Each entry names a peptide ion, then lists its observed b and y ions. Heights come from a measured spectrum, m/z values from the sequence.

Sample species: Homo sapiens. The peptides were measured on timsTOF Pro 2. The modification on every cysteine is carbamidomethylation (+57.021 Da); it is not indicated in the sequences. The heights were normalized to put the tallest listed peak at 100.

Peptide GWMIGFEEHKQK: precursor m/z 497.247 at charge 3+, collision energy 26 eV
244.108[100] [b2]  275.171[58] [y2]  403.266[11] [y3]  473.243[56] [y7++]  501.754[81] [y8++]  540.325[74] [y4]
558.296[39] [y9++]  623.816[53] [y10++]  669.368[26] [y5]  1002.500[36] [y8]  1115.584[13] [y9]

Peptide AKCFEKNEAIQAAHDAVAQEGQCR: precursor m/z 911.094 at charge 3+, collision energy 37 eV
360.170[81] [b3]  520.230[65] [y4]  635.783[100] [y11++]  636.281[10] [b5]  649.272[10] [y5]  706.820[36] [y13++]
731.361[33] [b13++]  764.376[32] [b6]  770.850[21] [y14++]  777.331[11] [y6]  848.368[42] [y7]  857.404[76] [b15++]
862.910[26] [y16++]  878.419[94] [b7]  892.923[23] [b16++]  927.432[29] [y17++]  942.457[37] [b17++]  947.436[42] [y8]
977.976[30] [b18++]  984.453[27] [y18++]  1018.473[43] [y9]  1042.005[24] [b19++]  1106.526[33] [b20++]  1113.022[48] [y20++]
1133.500[21] [y10]  1186.556[29] [y21++]  1199.066[25] [b22++]  1266.571[24] [y22++]  1270.559[35] [y11]  1319.641[11] [b11]
1341.596[31] [y12]  1461.715[10] [b13]

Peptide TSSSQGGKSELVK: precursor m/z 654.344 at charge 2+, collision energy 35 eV
359.265[57] [y3]  575.340[62] [y5]  703.435[37] [y6]  760.456[100] [y7]  817.478[65] [y8]  820.380[60] [b9]
1032.568[48] [y10]  1062.506[58] [b11]  1119.600[38] [y11]  1161.575[52] [b12]

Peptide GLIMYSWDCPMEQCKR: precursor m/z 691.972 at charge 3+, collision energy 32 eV
284.197[29] [b3]  415.237[29] [b4]  554.738[32] [y8++]  578.301[39] [b5]  591.303[100] [y4]  612.252[97] [y9++]
705.292[36] [y10++]  720.346[14] [y5]  748.808[68] [y11++]  830.339[36] [y12++]  851.386[32] [y6]  895.859[57] [y13++]
948.439[28] [y7]  1108.470[75] [y8]  1223.497[13] [y9]  1223.522[88] [b10]

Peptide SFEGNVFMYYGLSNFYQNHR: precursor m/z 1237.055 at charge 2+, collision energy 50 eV
426.221[62] [y3]  554.279[100] [y4]  634.283[15] [b6]  717.343[39] [y5]  781.352[18] [b7]  1065.486[64] [y8]
1235.592[29] [y10]  1238.519[64] [b10]  1398.655[35] [y11]  1561.718[38] [y12]

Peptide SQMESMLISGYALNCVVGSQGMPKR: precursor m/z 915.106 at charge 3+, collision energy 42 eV
216.098[84] [b2]  807.338[100] [b7]  868.932[62] [y16++]  1025.532[58] [y19++]  1058.578[48] [y10]  1091.052[50] [y20++]
1332.651[82] [y12]

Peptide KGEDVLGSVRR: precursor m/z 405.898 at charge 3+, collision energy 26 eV
259.164[37] [y4++]  287.675[74] [y5++]  344.217[77] [y6++]  393.751[51] [y7++]  430.288[27] [y3]  451.264[12] [y8++]
515.786[59] [y9++]  517.320[24] [y4]  521.288[97] [b10++]  529.262[58] [b5]  544.296[79] [y10++]  574.342[41] [y5]
687.426[100] [y6]  786.399[12] [b8]  901.521[21] [y8]

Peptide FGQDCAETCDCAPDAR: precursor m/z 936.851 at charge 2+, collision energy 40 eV
205.097[59] [b2]  246.156[32] [y2]  333.156[32] [b3]  361.183[10] [y3]  448.183[100] [b4]  458.236[56] [y4]
529.273[46] [y5]  608.213[50] [b5]  679.250[24] [b6]  689.304[43] [y6]  804.331[32] [y7]  808.293[50] [b7]
964.361[27] [y8]  1065.409[40] [y9]  1069.371[9] [b9]  1184.398[37] [b10]  1194.451[48] [y10]  1265.489[46] [y11]
1344.429[10] [b11]  1415.466[10] [b12]  1540.546[24] [y13]  1627.546[10] [b14]  1698.583[14] [b15]